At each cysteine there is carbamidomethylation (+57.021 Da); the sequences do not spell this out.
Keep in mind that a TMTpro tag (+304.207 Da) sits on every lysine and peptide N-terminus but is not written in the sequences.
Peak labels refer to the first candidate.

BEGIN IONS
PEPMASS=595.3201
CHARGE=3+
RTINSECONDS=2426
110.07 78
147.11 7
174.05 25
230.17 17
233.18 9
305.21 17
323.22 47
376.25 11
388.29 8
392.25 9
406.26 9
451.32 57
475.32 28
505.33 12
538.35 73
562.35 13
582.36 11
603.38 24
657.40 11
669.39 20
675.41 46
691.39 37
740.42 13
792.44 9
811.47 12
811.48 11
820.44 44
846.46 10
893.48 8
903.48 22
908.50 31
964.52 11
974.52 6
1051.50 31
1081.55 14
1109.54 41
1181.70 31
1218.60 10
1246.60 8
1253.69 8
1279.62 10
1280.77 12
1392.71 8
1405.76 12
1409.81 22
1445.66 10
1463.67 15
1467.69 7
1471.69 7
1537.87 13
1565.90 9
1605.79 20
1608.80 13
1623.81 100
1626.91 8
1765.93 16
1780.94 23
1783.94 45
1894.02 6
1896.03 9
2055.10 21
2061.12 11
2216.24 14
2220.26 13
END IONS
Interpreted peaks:
* 451.32 = y1
* 538.35 = y2
* 675.41 = y3
* 893.48 = y4
* 964.52 = y5
* 1279.62 = y8
* 1392.71 = y9
* 392.25 = b1
* 505.33 = b2
* 562.35 = b3
* 691.39 = b4
* 820.44 = b5
* 1109.54 = b7
* 1246.60 = b8
* 657.40 = y3-H2O
* 792.44 = a5
* 1081.55 = a7
* 1218.60 = a8
* 1783.94 = prec
* 110.07 = immonium H
* 305.21 = tag ion
Putative IDs:
  SLGEEAW[+31.9898]HSK, 90%
Elemental formula: C66[13C]14H124N16[15N]4O25
Monoisotopic mass: 1782.9398 Da
Backbone bonds with an ion: 9 of 9
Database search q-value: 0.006
Taxon: Rattus norvegicus
Observed mass: 1782.938 Da

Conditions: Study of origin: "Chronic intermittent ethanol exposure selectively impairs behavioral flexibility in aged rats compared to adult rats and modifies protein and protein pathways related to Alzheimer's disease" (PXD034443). Organism: Rattus norvegicus. Proteolysis: trypsin. Spectrometer: Q Exactive HF.